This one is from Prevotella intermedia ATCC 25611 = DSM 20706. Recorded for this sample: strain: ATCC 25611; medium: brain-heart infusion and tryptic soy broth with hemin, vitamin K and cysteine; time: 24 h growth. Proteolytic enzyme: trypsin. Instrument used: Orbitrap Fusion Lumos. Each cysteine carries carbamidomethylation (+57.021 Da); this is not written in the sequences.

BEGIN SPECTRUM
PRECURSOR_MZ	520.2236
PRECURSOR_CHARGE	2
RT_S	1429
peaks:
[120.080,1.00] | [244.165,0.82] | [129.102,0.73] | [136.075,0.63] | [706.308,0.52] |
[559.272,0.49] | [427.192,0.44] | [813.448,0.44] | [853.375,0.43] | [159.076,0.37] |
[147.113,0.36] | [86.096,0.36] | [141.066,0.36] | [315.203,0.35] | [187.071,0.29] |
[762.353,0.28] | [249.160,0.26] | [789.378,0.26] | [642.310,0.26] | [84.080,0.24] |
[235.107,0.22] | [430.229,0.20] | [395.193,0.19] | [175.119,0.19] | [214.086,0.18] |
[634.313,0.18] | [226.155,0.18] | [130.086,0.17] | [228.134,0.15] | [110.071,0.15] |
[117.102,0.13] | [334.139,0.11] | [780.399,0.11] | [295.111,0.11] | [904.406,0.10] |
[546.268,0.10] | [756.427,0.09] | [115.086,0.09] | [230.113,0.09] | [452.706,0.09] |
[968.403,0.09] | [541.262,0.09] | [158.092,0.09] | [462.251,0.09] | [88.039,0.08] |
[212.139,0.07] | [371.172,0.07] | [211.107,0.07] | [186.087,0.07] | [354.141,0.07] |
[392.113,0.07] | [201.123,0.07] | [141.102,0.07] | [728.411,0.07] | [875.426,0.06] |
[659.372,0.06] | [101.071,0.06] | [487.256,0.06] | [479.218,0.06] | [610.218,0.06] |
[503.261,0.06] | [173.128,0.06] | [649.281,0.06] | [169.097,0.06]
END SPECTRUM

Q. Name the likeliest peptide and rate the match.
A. ADFM[Oxidation]EDAPK
Probability correct: 99%

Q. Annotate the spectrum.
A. 147.11 is y(1), 244.17 is y(2), 315.20 is y(3), 430.23 is y(4), 559.27 is y(5), 706.31 is y(6), 853.38 is y(7), 427.19 is y(7)++, 968.40 is y(8), 187.07 is b(2), 334.14 is b(3), 610.22 is b(5), 129.10 is y(1)-H2O, 130.09 is y(1)-NH3, 226.16 is y(2)-H2O, 541.26 is y(5)-H2O, 642.31 is y(6)-CH4SO, 789.38 is y(7)-CH4SO, 395.19 is y(7)-CH4SO++, 904.41 is y(8)-CH4SO, 159.08 is a(2), 141.10 is AP-CO internal, 169.10 is AP internal, 295.11 is FM[Oxidation] internal, 392.11 is M[Oxidation]ED internal, 84.08 is immonium K-NH3, 88.04 is immonium D, 120.08 is immonium F

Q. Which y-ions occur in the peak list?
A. y1, y2, y3, y4, y5, y6, y7 and y8.